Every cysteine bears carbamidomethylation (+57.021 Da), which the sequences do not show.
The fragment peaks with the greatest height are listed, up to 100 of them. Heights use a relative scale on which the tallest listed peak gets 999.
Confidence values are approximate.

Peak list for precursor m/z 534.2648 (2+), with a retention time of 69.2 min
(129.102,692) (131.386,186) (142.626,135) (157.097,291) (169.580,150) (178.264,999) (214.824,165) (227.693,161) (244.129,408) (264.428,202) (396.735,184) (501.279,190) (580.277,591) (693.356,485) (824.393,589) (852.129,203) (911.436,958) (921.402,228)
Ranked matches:
#1 (+43.01)-LSMINTMSK, 0.70
Measured neutral mass: 1066.515 Da
Marked peaks: 129.102 is a1, 157.097 is b1, 244.129 is b2, 580.277 is y5, 693.356 is y6, 824.393 is y7, 911.436 is y8, 921.402 is b8

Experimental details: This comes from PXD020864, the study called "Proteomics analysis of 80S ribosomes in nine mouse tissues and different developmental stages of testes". The sample comes from Mus musculus. Sample conditions: material: brain; time: adult; extract: 80S ribosome (monosome) proteins. Cleaved with trypsin. Instrument used: Orbitrap Fusion Lumos. Fragmentation used: HCD.